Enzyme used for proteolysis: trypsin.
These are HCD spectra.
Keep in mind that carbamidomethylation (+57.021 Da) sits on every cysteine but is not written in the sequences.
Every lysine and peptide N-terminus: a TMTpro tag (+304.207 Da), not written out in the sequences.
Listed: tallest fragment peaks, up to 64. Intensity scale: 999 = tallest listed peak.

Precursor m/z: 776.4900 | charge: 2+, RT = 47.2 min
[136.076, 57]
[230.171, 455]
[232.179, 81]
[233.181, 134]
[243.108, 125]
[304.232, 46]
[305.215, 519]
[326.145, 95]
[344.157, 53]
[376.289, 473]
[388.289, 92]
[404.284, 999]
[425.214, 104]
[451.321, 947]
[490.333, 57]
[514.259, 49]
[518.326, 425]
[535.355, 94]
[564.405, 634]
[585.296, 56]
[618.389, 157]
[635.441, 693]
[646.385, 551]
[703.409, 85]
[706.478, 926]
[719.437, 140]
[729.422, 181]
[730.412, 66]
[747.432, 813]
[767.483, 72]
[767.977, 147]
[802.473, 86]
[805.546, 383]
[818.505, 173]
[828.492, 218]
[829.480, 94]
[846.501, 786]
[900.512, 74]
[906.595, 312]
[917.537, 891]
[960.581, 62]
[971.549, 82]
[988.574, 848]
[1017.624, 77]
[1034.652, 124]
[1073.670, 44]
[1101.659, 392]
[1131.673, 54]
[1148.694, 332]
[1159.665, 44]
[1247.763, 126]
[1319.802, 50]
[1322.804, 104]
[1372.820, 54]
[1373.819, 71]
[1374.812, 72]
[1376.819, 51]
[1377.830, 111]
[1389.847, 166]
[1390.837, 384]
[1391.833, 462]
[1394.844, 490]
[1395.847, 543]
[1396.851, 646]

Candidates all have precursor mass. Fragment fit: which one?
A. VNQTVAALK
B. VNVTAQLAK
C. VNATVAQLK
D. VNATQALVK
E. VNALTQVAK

The answer is VNQTVAALK, option A. Looking at matched b and y ions, we get 16 for A, 8 for B, 8 for C, 6 for D and 6 for E.

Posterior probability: 99%
Ions assigned:
| m/z | ion |
|---|---|
| 243.108 | internal NQ |
| 305.215 | whole tag |
| 326.145 | internal NQT-18 |
| 344.157 | internal NQT |
| 376.289 | a1 |
| 404.284 | b1 |
| 451.321 | y1 |
| 490.333 | a2 |
| 518.326 | b2 |
| 564.405 | y2 |
| 618.389 | a3 |
| 635.441 | y3 |
| 646.385 | b3 |
| 706.478 | y4 |
| 719.437 | a4 |
| 729.422 | b4-18 |
| 730.412 | b4-17 |
| 747.432 | b4 |
| 767.483 | parent-18^2 |
| 767.977 | parent-17^2 |
| 805.546 | y5 |
| 818.505 | a5 |
| 828.492 | b5-18 |
| 829.480 | b5-17 |
| 846.501 | b5 |
| 900.512 | b6-17 |
| 906.595 | y6 |
| 917.537 | b6 |
| 960.581 | a7 |
| 971.549 | b7-17 |
| 988.574 | b7 |
| 1017.624 | y7-17 |
| 1034.652 | y7 |
| 1073.670 | a8 |
| 1101.659 | b8 |
| 1131.673 | y8-17 |
| 1148.694 | y8 |